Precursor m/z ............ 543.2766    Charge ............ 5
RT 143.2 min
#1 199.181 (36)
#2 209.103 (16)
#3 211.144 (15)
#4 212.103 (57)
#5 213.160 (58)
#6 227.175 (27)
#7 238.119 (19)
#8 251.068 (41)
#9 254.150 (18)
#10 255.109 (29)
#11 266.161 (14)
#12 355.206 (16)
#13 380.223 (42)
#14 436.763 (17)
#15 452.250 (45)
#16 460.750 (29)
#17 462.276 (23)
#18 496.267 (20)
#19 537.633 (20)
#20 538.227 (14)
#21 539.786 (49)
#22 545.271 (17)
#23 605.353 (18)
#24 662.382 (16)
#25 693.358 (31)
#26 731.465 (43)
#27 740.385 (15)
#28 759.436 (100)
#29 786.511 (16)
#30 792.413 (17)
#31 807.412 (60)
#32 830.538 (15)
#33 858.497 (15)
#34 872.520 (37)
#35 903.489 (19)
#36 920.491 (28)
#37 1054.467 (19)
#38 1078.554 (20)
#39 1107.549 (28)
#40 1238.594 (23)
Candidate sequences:
1. ALTNAVAHVDDMPNALSALSDLHAHK via the M+1 peak (confidence 70%)
2. ALTNAVAHVDDMPN[+0.9840]ALSALSDLHAHK (confidence 20%)
Either deamidation, or the instrument picked a heavier isotope.
Source protein: Hemoglobin subunit alpha (HBA1, P69905); Protein positions: 66-91; Organism: Homo sapiens; Neutral mass: 2711.347 Da (M+1 peak)
Peak assignments under the best match: 355.206 (y3); 605.353 (y5); 807.412 (y7); 920.491 (y8); 460.750 (y8^2+); 496.267 (y9^2+); 1078.554 (y10); 539.786 (y10^2+); 1107.549 (b11); 1238.594 (b12); 266.161 (y2-H2O); 545.271 (b11-H2O^2+)

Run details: The sample derives from Homo sapiens. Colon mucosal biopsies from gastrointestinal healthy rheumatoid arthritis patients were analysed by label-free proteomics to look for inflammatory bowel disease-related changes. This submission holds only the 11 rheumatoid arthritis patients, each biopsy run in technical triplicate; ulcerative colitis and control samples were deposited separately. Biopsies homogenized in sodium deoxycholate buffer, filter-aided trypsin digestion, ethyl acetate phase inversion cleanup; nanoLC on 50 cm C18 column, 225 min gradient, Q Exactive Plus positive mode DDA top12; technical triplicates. Sample details: material: colon mucosa biopsy; clinical group: rheumatoid arthritis, gastrointestinal healthy; method: label-free LC-MS/MS, Q Exactive Plus, positive DDA. Dissociation method: HCD.